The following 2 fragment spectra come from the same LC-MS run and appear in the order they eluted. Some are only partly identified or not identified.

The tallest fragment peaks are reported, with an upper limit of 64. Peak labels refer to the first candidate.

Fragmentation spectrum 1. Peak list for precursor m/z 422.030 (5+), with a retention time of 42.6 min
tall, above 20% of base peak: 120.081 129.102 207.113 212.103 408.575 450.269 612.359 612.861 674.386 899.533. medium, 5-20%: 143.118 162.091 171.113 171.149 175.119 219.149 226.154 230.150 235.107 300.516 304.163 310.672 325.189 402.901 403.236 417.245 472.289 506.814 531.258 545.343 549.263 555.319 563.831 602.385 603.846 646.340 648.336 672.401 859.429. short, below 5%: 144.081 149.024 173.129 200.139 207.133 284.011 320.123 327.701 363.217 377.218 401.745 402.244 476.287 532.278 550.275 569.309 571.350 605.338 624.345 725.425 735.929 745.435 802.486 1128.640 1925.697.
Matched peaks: y1 +R (175.119); y2 +E (304.163); y3 +L (417.245); y4 +K (545.343); y5 +E (674.386); y6 +K (802.486); y6(2+) (401.745); y7 +P (899.533); y7(2+) (450.269); y7(3+) (300.516); y8(2+) +L (506.814); y10(2+) +PN[Deamidated] (612.861); y12(2+) +FV (735.929); b2 +SF (235.107); y9-H2O(2+) (555.319); y10-H2O(2+) (603.846); a2 (207.113); int(PK) (226.154); int(TK) (230.150); int(FGD) (320.123); int(TKF) (377.218); int(TKFV) (476.287); int(PKEKLE) (725.425); Imm-F (120.081)
Rank 1: SFGDTKFVPN[Deamidated]LPKEKLER
Probability correct: 0.90
Other candidates: SFGDTKFVPNLPKEKLER with an M+1 precursor (confidence 0.05)
Calculated monoisotopic mass: 2105.1157 Da | Protein match: Dipeptidyl peptidase 3 (DPP3, Q9NY33)

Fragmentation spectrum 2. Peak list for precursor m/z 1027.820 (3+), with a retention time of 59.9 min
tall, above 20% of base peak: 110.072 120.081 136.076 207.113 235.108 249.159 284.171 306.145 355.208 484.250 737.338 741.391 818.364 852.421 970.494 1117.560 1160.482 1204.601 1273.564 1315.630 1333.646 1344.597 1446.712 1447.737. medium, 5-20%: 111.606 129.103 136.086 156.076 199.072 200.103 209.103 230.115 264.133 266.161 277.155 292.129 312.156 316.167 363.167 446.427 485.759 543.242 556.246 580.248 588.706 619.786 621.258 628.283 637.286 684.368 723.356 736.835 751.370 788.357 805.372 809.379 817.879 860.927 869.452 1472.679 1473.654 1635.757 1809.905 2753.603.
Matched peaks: y2 +HK (284.171); y3 +A (355.208); y4 +E (484.250); y6 +SI (684.368); y7 +G (741.391); y8 +Q (869.452); y9 +T (970.494); y9(2+) (485.759); y10 +F (1117.560); y11 +S (1204.601); y12 +E (1333.646); y13 +I (1446.712); b2 +AY (235.108); b3 +A (306.145); b11 (1160.482); b12 +L (1273.564); b12(2+) (637.286); b13 +A (1344.597); b14 +Q (1472.679); b14(2+) (736.835); b15(2+) +Y (818.364); y1-H2O (129.103); y2-H2O (266.161); y8-NH3 (852.421); y12-H2O (1315.630); y15-NH3(2+) (860.927); b12-H2O(2+) (628.283); a2 (207.113); int(AQ) (200.103); int(AH) (209.103); int(TQ) (230.115); int(YI-CO) (249.159); int(QY-CO) (264.133); int(YI) (277.155); int(QY) (292.129); int(MLA) (316.167); int(AQY) (363.167); Imm-H (110.072); Imm-F (120.081); Imm-Y (136.076)
Rank 1: AYAAN[Deamidated]SHQGQMLAQYIESFTQGSIEAHK
Probability correct: 0.45
Other candidates: AYAANSHQ[Deamidated]GQMLAQYIESFTQGSIEAHK (confidence 0.25); AYAANSHQGQ[Deamidated]MLAQYIESFTQGSIEAHK (confidence 0.25)
Protein match: Dipeptidyl peptidase 3 (DPP3, Q9NY33)

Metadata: The analysed material came from Homo sapiens. The sample was digested using trypsin. Fragmentation was carried out by HCD.